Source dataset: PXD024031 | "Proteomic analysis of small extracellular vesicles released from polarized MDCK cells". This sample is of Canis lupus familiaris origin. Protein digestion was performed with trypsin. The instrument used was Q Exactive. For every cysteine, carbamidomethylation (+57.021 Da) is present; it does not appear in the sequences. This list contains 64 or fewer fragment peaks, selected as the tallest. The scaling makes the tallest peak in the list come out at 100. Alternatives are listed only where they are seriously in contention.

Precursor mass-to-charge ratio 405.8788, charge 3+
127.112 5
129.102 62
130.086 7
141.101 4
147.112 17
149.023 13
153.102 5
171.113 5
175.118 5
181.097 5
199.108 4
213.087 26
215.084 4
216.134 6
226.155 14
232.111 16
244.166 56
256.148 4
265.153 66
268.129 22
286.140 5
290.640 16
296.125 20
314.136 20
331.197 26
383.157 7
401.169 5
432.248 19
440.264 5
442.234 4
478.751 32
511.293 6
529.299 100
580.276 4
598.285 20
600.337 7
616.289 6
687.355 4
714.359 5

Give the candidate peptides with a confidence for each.
SKPDTSAPTSPK
Estimated confidence: firm

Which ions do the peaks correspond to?
129.102: y_1-H2O | 130.086: y_1-NH3 | 147.112: y_1 | 199.108: b_2-NH3 | 213.087: PD internal | 216.134: b_2 | 226.155: y_2-H2O | 244.166: y_2 | 256.148: y_5-H2O++ | 265.153: y_5++ | 268.129: PTS-H2O internal | 286.140: PTS internal | 296.125: PDT-H2O internal | 314.136: PDT internal | 331.197: y_3 | 401.169: PDTS internal | 432.248: y_4 | 511.293: y_5-H2O | 529.299: y_5 | 598.285: b_6-H2O | 600.337: y_6 | 616.289: b_6

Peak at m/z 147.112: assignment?
The signal at m/z 147.112 is annotated y_1: the last residue (K), charge 1+.

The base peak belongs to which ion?
m/z 529.299 = y_5; the last 5 residues (PTSPK), charge 1+.

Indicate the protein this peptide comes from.
Calnexin (CANX, P24643), residues 47 to 58.

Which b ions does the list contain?
b2 and b6.